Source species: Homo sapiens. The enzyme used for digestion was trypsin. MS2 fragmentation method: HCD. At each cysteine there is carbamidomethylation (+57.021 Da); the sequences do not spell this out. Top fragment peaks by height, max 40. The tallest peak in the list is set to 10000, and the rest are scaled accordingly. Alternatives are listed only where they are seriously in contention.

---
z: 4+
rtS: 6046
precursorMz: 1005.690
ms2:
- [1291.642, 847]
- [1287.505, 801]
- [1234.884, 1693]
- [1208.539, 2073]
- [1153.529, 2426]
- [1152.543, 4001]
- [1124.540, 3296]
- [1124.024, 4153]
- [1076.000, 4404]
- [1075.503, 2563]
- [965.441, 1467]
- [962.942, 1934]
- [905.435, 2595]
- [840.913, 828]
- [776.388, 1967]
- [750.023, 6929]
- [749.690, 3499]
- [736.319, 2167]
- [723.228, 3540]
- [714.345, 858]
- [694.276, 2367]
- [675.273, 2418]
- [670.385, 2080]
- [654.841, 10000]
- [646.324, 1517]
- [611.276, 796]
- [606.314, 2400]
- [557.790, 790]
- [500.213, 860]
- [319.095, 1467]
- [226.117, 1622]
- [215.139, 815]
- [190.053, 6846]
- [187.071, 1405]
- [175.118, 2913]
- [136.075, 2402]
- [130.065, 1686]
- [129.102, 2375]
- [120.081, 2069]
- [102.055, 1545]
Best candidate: (ac)-M(ox)EAERPQEEEDGEQGPPQDEEGWPPPNSTTRPWR
Probability: 0.90
Modifications: acetylation on the N-terminus and oxidation on M1; Backbone bonds with an ion: 15 of 33; From protein: G-protein-signaling modulator 3 (GPSM3, Q9Y4H4); Position in protein: 1-34; Taxon: Homo sapiens; Neutral mass: 4018.731 Da; Residues the ladder does not order: A3-R5, P6-E10, D11-Q14, P17-Q18, G22-W23, P26-W33
Annotated peaks: E immonium (102.055) | y1 (175.118) | internal GE (187.071) | b1 (190.053) | internal PQ (226.117) | b2 (319.095) | y9(2+) (557.790) | y10(2+) (606.314) | b5-CH4SO (611.276) | y11-NH3(2+) (646.324) | y11(2+) (654.841) | b5 (675.273) | y19(3+) (749.690) | y19(3+)+i (750.023) | y13(2+) (776.388) | y14(2+) (840.913) | y15(2+) (905.435) | y16(2+) (962.942) | y18(2+) (1075.503) | y18(2+)+i (1076.000) | y19(2+) (1124.024) | y20(2+) (1152.543) | b10 (1287.505) | y11-NH3 (1291.642)